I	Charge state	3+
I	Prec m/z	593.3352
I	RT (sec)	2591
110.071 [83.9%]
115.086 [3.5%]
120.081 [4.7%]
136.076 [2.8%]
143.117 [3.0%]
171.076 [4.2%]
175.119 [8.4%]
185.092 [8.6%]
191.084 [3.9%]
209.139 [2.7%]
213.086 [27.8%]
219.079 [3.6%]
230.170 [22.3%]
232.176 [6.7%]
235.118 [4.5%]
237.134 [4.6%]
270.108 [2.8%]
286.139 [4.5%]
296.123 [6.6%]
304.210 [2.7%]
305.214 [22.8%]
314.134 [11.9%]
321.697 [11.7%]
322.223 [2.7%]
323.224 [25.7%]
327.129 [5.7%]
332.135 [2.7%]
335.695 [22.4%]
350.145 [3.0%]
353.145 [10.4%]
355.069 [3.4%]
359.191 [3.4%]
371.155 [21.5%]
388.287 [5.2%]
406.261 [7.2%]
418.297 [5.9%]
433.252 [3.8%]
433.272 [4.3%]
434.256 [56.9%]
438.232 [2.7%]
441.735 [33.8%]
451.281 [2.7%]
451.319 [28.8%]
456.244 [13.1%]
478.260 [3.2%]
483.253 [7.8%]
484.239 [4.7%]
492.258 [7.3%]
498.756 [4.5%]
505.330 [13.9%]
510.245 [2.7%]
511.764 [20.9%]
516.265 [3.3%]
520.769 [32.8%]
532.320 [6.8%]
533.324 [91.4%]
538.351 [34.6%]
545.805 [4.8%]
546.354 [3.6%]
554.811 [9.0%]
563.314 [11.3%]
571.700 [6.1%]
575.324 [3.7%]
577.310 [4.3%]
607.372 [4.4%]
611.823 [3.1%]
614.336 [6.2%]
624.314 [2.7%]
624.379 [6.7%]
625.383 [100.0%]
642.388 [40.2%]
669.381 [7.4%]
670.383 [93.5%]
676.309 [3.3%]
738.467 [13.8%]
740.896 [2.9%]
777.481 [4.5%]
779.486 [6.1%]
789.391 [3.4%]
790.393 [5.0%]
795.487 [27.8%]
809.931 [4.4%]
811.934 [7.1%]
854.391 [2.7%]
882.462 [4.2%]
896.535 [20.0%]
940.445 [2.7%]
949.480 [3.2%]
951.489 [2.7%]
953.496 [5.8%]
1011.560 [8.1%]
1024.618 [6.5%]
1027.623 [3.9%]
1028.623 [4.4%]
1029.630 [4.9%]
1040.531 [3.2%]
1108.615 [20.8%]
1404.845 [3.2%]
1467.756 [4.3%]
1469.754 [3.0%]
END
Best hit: [+304.2071]-Q[+0.9840]VHPDTGISSK[+304.2071]
Chance of being right: 99%
Mods: a TMTpro tag on the N-terminus, deamidation on Q1 and a TMTpro tag on K11
Elemental formula: C65[13C]14H130N16[15N]4O25
Monoisotopic mass: 1776.9867 Da
Matched intensity: 75%
Backbone bonds with an ion: 10 of 10
Stretches of unproven order: none
Fragment annotation: 110.071: Imm-H, 185.092: PD-CO internal, 209.139: VH-CO internal, 213.086: PD internal, 235.118: HP internal, 237.134: VH internal, 296.123: PDT-H2O internal, 305.214: intact tag, 314.134: PDT internal, 335.695: b3 2+, 350.145: HPD internal, 359.191: TGIS internal, 371.155: PDTG internal, 406.261: a1, 434.256: b1, 441.735: b5 2+, 451.319: y1, 483.253: b6-H2O 2+, 484.239: PDTGI internal, 492.258: b6 2+, 505.330: a2, 511.764: b7-H2O 2+, 520.769: b7 2+, 533.324: b2, 538.351: y2, 545.805: y8-H2O 2+, 554.811: y8 2+, 577.310: b8 2+, 607.372: y3-H2O, 611.823: b9-H2O 2+, 614.336: y9-H2O 2+, 625.383: y3, 642.388: a3, 670.383: b3, 738.467: y4, 777.481: y5-H2O, 795.487: y5, 882.462: b5, 896.535: y6, 1011.560: y7, 1040.531: b7, 1108.615: y8

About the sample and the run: Sample origin: Homo sapiens. The proteins had been digested by trypsin. The fragmentation method was HCD, and the measurements were made on Orbitrap Exploris 480.